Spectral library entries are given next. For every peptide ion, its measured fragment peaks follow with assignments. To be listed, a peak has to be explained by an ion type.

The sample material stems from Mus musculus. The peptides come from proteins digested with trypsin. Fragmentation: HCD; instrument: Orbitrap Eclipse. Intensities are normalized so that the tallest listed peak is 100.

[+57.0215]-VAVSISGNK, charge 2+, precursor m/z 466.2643
84.081 13 Imm-K-NH3
86.096 55 Imm-L/I
87.055 12 Imm-N
129.102 41 a1
130.086 3 y1-NH3
147.113 5 y1
157.097 4 b1
200.139 7 a2
228.134 11 b2
282.181 5 int VSI-H2O
300.193 10 int VSI
327.202 6 b3
387.200 9 y4-H2O
405.209 100 y4
414.234 7 b4
500.283 3 y5-H2O
518.293 57 y5
527.323 4 b5
775.432 3 y8
Confidence in the match: good, 85%